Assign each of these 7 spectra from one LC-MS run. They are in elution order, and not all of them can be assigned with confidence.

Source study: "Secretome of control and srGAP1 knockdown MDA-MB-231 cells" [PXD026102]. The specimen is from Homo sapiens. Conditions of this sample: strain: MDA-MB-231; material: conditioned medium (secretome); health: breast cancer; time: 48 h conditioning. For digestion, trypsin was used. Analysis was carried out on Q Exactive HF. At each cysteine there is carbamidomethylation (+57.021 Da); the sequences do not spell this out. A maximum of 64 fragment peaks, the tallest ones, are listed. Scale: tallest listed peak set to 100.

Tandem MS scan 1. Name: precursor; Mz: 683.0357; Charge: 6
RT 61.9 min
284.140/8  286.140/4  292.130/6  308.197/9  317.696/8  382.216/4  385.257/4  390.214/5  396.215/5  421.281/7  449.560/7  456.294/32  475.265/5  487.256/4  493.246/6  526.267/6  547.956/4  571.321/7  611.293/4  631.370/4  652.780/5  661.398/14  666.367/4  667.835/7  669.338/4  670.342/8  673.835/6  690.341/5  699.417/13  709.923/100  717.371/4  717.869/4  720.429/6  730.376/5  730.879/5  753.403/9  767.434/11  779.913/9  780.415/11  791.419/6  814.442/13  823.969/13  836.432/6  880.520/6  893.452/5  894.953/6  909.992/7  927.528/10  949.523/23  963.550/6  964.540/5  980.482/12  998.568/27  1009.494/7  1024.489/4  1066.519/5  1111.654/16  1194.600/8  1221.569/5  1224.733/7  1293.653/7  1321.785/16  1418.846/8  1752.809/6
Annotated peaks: 385.26 = y3 +PLR | 456.29 = y4 +A | 571.32 = y5 +D | 699.42 = y6 +K | 814.44 = y7 +D | 927.53 = y8 +L | 998.57 = y9 +A | 1111.65 = y10 +I | 1224.73 = y11 +L | 1321.79 = y12 +P | 661.40 = y12++ | 1418.85 = y13 +P | 709.92 = y13++ | 767.43 = y14++ +D | 880.52 = y16++ +LL | 791.42 = b6 | 396.22 = b6++ | 673.84 = b11++ | 449.56 = b11+++ | 730.38 = b12++ +I | 487.26 = b12+++ | 779.91 = b13++ +V | 894.95 = b15++ +TE | 1009.49 = b17++ +ND | 1066.52 = b18++ +N | 284.14 = int(PW) | 308.20 = int(PPL) | 421.28 = int(PPLI) | 526.27 = int(PWLE) | 669.34 = int(PTYHGI) | 670.34 = int(PTYHGI) isotope | 730.88 = b12++ isotope | 780.42 = b13++ isotope
Likeliest peptide: HKPWLEPTYHGIVTENDNTVLLDPPLIALDKDAPLR picked at isotope +2
Probability: 95%
PTMs: none | Chemical formula: C187H292N48O55 | Explained intensity: 67% | Protein's organism: Homo sapiens | Neutral mass: 4092.171 Da (M+2 peak)

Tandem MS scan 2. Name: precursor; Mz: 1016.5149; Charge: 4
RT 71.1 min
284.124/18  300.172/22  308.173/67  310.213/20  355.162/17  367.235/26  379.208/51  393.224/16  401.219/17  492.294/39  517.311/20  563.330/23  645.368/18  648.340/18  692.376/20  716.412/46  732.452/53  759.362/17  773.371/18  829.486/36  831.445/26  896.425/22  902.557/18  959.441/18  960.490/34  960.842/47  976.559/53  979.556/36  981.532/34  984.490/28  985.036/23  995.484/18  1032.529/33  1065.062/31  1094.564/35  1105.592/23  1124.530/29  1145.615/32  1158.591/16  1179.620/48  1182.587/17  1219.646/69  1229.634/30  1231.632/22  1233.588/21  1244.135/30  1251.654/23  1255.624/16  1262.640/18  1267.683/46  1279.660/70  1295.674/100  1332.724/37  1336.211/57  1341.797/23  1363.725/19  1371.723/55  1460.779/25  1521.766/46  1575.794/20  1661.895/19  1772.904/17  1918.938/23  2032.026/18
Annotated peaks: 517.31 = y4 | 645.37 = y5 +Q | 716.41 = y6 +A | 829.49 = y7 +L | 976.56 = y8 +F | 1105.59 = y9 +E | 1219.65 = y10 +N | 1332.72 = y11 +L | 1460.78 = y12 +Q | 300.17 = b2 +WI | 401.22 = b3 +T | 959.44 = b8 | 1182.59 = b31+++ | 759.36 = b13-NH3++ | 379.21 = int(HQL)
Likeliest peptide: WITAKEDDLNSFNATDLKDLSSHQLNEFLAQTLQR picked at isotope +1
Probability: 60%
Alternatives: WITAKEDDLNSFNATDLKDLSSHQ[Deamidated]LNEFLAQTLQR (prob. 15%); WITAKEDDLNSFN[Deamidated]ATDLKDLSSHQLNEFLAQTLQR (prob. 10%); WITAKEDDLN[Deamidated]SFNATDLKDLSSHQLNEFLAQTLQR (prob. 10%)
Protein's organism: Homo sapiens | Neutral mass: 4062.030 Da (M+1 peak)

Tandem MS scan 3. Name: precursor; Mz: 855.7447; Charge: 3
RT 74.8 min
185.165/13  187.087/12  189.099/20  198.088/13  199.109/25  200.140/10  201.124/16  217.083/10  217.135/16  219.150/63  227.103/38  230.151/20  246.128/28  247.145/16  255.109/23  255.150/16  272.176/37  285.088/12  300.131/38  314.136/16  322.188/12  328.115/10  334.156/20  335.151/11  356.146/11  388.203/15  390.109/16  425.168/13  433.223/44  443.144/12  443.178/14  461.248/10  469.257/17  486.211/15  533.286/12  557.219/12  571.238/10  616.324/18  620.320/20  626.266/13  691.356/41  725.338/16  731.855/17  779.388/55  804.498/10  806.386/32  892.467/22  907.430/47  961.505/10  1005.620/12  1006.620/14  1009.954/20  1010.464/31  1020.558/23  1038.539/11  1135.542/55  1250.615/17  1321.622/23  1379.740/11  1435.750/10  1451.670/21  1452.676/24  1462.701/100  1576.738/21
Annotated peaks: 322.19 = y2 +FR | 469.26 = y3 +F | 616.32 = y4 +F | 779.39 = y5 +Y | 892.47 = y6 +I | 1020.56 = y7 +K | 1250.62 = y9 +DD | 1462.70 = y11 +PD | 731.86 = y11++ | 1576.74 = y12 +N | 1009.95 = y16++ | 247.15 = b2 +VF | 433.22 = b3 +W | 219.15 = a2 | 314.14 = int(PES) | 328.12 = int(PDD) | 443.14 = int(PDDD) | 443.18 = int(PESE) | 557.22 = int(PESEN) | 571.24 = int(PDDDK) | 1010.46 = y16++ isotope
Likeliest peptide: VFWIPESENPDDDKIYFFFR picked at isotope +1
Probability: 98%
PTMs: none | Chemical formula: C124H166N26O34 | Explained intensity: 40% | Protein's organism: Homo sapiens | Neutral mass: 2564.212 Da (M+1 peak)

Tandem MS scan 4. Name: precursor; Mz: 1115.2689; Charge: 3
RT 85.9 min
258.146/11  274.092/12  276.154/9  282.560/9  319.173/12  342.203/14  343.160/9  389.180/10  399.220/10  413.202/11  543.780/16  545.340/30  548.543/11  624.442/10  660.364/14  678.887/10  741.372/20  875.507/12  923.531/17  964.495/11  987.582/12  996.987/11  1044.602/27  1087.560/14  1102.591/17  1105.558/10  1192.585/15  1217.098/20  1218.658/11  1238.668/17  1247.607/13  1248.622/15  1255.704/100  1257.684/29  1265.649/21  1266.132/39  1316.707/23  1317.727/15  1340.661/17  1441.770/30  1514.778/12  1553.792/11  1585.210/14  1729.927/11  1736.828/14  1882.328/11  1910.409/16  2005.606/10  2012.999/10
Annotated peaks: 319.17 = y3 +SGR | 545.34 = y5 +LL | 660.36 = y6 +D | 987.58 = y9 +ITL | 1044.60 = y10 +G | 1255.70 = y12 +PN | 1441.77 = y13 +W | 1316.71 = b13 | 1238.67 = y12-NH3 | 1087.56 = b11-NH3 | 543.78 = b11-H2O++ | 258.15 = int(LSG) | 342.20 = int(LDL)
Likeliest peptide: KGGLNGVDIYSLVTENIQWPNGITLDLLSGR picked at isotope +1
Probability: 70%
Alternatives: KGGLN[Deamidated]GVDIYSLVTENIQWPNGITLDLLSGR (prob. 15%)
Protein's organism: Homo sapiens | Neutral mass: 3342.785 Da (M+1 peak)

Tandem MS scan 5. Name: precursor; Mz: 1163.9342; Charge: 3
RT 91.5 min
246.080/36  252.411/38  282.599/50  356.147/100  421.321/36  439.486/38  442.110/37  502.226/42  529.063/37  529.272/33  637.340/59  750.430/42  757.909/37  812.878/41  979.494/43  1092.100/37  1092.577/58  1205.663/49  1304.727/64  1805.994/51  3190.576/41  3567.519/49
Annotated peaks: 529.27 = y5 | 979.49 = y9 | 1092.58 = y10 +L | 1205.66 = y11 +L | 1304.73 = y12 +V | 1805.99 = y17 | 356.15 = int(PEE)
Likeliest peptide: YGTPEELQELVDTAHSMGIIVLLDVVHSHASK picked at isotope +1
Probability: 60%
Neutral mass: 3488.781 Da (M+1 peak)

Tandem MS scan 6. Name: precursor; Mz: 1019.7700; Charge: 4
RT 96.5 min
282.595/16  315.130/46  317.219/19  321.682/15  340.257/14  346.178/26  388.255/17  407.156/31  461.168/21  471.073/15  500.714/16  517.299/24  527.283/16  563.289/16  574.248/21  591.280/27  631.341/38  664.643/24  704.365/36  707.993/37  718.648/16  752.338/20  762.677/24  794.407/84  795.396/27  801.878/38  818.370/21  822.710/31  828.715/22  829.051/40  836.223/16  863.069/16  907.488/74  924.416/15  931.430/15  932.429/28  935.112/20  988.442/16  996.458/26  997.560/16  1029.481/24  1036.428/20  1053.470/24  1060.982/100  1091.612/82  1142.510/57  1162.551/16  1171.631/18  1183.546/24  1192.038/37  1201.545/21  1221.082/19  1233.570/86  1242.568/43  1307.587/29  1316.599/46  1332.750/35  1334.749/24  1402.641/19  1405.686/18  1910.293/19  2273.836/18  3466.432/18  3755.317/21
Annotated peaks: none
Likeliest peptide: no reliable match
Neutral mass: 4075.051 Da

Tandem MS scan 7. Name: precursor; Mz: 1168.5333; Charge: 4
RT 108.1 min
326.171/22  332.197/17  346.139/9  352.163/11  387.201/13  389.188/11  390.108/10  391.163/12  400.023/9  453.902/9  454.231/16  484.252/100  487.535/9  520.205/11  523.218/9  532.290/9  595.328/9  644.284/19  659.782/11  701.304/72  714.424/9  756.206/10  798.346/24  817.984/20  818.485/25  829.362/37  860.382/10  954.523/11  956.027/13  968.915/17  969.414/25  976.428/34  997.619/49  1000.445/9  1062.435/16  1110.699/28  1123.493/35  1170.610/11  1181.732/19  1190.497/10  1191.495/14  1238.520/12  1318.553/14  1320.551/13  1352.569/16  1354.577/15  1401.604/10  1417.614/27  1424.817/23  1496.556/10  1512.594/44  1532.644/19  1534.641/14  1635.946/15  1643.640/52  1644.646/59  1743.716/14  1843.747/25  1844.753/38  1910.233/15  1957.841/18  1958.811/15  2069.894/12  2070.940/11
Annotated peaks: 387.20 = y3 +DRP | 484.25 = y4 +P | 644.28 = y5 +C | 701.30 = y6 +G | 829.36 = y7 +Q | 976.43 = y8 +F | 1123.49 = y9 +F | 1238.52 = y10 +D | 1352.57 = y11 +N | 1512.59 = y12 +C | 1643.64 = y13 +M | 1843.75 = y15 +TV | 2069.89 = y17 +LI | 389.19 = b4 | 860.38 = b8 | 1062.44 = b10 +SD | 1190.50 = b11 +Q | 1318.55 = b12 +Q | 1417.61 = b13 +V | 1532.64 = b14 +D | 332.20 = int(FLA) | 390.11 = int(CND) | 391.16 = int(DFQ) | 520.21 = int(DFQE) | 1191.50 = b11 isotope | 1644.65 = y13 isotope | 1844.75 = y15 isotope
Likeliest peptide: LMGSLDENSDQQVDFQEYAVFLALITVMCNDFFQGCPDRP picked at isotope +1
Probability: 95%
PTMs: only the fixed ones | Chemical formula: C204H305N51O67S4 | Explained intensity: 57% | Protein's organism: Homo sapiens | Neutral mass: 4670.104 Da (M+1 peak)